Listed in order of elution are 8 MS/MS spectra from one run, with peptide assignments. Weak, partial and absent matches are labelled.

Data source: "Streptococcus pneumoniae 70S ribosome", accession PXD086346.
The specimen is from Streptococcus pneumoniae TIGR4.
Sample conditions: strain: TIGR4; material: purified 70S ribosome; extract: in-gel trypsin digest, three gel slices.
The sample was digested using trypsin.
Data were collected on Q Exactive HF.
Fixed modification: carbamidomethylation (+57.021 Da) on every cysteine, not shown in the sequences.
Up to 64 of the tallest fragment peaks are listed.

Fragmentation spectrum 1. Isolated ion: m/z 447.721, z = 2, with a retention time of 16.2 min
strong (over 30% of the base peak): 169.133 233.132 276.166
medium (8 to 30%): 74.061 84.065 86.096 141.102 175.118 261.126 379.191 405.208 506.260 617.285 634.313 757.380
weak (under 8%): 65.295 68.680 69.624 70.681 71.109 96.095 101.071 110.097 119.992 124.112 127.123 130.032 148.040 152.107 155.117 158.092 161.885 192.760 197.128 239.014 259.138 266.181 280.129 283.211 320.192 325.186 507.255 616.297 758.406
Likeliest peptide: M[Oxidation]IQTETR [confident]
Matched intensity: 60%
Peak assignments:
233.132: a2
276.166: y2
74.061: Imm-T
634.313: y5
506.260: y4
175.118: y1
617.285: y5-NH3
405.208: y3
261.126: b2
86.096: Imm-L/I
101.071: Imm-Q
325.186: b3-CH4SO
259.138: y2-NH3
158.092: y1-NH3
197.128: b2-CH4SO
616.297: y5-H2O

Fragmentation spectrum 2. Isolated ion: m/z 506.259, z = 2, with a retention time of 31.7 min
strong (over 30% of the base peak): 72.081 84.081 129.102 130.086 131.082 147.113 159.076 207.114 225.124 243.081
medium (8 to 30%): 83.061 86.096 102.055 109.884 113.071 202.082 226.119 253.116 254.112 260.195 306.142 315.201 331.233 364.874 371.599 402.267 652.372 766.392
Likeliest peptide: ASSNSYAAIK [confident]
Matched intensity: 59%
Peak assignments:
147.113: y1
131.082: a2
129.102: y1-H2O
84.081: Imm-K-NH3
159.076: b2
130.086: y1-NH3
86.096: Imm-L/I
331.233: y3
260.195: y2
652.372: y6
402.267: y4
202.082: SN internal
306.142: YAA internal

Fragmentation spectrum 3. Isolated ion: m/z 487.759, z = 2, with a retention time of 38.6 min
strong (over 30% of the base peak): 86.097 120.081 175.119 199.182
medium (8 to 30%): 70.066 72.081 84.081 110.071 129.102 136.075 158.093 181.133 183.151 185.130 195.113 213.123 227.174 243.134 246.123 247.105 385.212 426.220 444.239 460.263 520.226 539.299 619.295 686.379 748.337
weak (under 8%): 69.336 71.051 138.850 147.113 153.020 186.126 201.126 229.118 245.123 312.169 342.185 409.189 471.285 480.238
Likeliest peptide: ILEVACNR [fairly confident]
Matched intensity: 44%
Peak assignments:
86.097: Imm-L/I
175.119: y1
199.182: a2
520.226: y4
227.174: b2
619.295: y5
748.337: y6
158.093: y1-NH3
72.081: Imm-V
243.134: LE internal
229.118: EV internal

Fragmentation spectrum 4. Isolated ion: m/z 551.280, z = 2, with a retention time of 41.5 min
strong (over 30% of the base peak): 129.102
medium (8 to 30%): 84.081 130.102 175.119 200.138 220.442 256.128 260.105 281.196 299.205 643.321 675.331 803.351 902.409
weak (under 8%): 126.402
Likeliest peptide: AKVCYFTGR [confident]
Matched intensity: 45%
Peak assignments:
200.138: b2
803.351: y6
902.409: y7
84.081: Imm-K-NH3
643.321: y5
299.205: b3
281.196: b3-H2O
175.119: y1

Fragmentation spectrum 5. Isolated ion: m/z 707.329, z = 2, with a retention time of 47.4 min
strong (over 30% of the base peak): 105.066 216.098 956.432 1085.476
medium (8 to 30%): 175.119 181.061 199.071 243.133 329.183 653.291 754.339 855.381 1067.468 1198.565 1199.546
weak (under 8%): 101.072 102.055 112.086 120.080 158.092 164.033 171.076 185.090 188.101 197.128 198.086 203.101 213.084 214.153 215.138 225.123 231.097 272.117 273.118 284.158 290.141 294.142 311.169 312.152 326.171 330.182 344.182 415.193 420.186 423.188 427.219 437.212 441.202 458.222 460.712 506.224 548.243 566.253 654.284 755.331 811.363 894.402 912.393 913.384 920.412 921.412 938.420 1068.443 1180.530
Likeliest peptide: SQIETTTSEFDR [confident]
Matched intensity: 77%
Peak assignments:
216.098: b2
956.432: y8
1085.476: y9
175.119: y1
1198.565: y10
855.381: y7
754.339: y6
329.183: b3
199.071: b2-NH3
1067.468: y9-H2O
653.291: y5
243.133: IE internal
437.212: y3
215.138: IE-CO internal
1068.443: y9-NH3
188.101: a2
566.253: y4
1180.530: y10-H2O
198.086: b2-H2O
938.420: y8-H2O
420.186: y3-NH3
312.152: b3-NH3
458.222: b4
185.090: TT-H2O internal
290.141: y2
158.092: y1-NH3
344.182: IET internal
101.072: Imm-Q
326.171: IET-H2O internal
441.202: b4-NH3
225.123: IE-H2O internal
311.169: b3-H2O
231.097: ET internal
273.118: y2-NH3
548.243: y4-H2O
120.080: Imm-F
112.086: Imm-R-NH3
102.055: Imm-E
203.101: TT internal

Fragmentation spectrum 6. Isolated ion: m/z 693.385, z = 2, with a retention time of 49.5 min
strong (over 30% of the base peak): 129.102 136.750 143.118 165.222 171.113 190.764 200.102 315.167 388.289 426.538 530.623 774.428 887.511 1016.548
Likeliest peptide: VAAQELAEADKIK [fairly confident]
Matched intensity: 69%
Peak assignments:
171.113: b2
143.118: a2
129.102: y1-H2O
774.428: y7
200.102: AQ internal
887.511: y8
1016.548: y9
388.289: y3

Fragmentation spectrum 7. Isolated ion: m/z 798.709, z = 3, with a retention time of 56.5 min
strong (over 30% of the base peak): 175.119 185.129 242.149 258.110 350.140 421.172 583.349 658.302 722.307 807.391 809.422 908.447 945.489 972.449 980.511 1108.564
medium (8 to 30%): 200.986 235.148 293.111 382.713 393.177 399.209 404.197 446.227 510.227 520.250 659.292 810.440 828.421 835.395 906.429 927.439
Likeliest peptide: IAGEYVAESTNSTVHLPDDTM[Oxidation]K [fairly confident]
Matched intensity: 41%
Peak assignments:
722.307: y6
258.110: AGE internal
185.129: b2
242.149: b3
421.172: AGEY internal
972.449: y8
1108.564: y10-CH4SO
908.447: y8-CH4SO
510.227: y4
835.395: y7
446.227: y4-CH4SO

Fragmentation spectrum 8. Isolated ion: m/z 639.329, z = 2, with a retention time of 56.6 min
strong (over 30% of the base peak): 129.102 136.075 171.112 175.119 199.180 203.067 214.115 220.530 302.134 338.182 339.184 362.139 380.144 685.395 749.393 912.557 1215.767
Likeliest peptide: SDVNILM[Oxidation]TVNR [leaning] or SDVNIIM[Oxidation]TVNR [doubtful]
Peak assignments under the best match:
749.393: y6
175.119: y1
685.395: y6-CH4SO
203.067: b2
302.134: b3